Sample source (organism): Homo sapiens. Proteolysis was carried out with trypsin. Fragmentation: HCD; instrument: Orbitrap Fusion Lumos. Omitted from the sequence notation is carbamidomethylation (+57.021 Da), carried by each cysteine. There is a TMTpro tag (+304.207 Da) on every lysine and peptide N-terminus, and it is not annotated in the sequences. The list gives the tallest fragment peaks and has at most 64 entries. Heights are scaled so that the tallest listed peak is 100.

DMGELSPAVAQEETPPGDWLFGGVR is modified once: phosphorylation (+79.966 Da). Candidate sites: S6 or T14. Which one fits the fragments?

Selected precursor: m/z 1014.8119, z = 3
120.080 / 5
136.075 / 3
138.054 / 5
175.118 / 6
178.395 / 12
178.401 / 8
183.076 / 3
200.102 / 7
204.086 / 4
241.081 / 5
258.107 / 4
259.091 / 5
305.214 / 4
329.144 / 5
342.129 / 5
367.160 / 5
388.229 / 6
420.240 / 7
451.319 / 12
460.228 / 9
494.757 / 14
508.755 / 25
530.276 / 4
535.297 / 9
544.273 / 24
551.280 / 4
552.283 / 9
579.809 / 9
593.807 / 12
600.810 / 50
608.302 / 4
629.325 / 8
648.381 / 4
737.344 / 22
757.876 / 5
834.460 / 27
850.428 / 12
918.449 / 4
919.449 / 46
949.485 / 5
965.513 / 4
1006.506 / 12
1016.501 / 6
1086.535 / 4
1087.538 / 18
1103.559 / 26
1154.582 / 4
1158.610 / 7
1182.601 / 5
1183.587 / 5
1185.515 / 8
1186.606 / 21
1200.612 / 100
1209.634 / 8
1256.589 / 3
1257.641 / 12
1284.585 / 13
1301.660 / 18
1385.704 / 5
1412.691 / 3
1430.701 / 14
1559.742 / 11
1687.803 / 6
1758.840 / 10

ion(s): b9 at 1284.585, y12 at 1301.660 and y13 at 1430.701 | fits: S6 | does not fit: T14. The peptide is DMGELS(ph)PAVAQEETPPGDWLFGGVR; the site is S6.

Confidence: near certain
Fragment ions: 1200.612 y11, 600.810 y11++, 919.449 b6-H3PO4, 834.460 y7, 1103.559 y10, 737.344 b4, 1186.606 b9-H3PO4, 1087.538 b8-H3PO4, 1301.660 y12, 1430.701 y13, 494.757 y9-H2O++, 1284.585 b9, 1257.641 b10-H3PO4, 1006.506 y9, 850.428 b5, 1559.742 y14, 1758.840 y16, 535.297 y5, 552.283 y10++, 1185.515 b8, 200.102 AQ internal, 420.240 b1, 175.118 y1, 388.229 y4, 1016.501 b7-H3PO4, 1687.803 y15, 329.144 AQE internal, 367.160 PPGD internal, 241.081 EE-H2O internal, 1182.601 y11-H2O, 949.485 y8, 1385.704 b11-H3PO4, 120.080 imm(F), 1183.587 y11-NH3, 259.091 EE internal, 258.107 QE internal, 648.381 y6, 1086.535 y10-NH3, 608.302 b3, 551.280 b2, 305.214 cleaved tag, 1256.589 a9, 1412.691 y13-H2O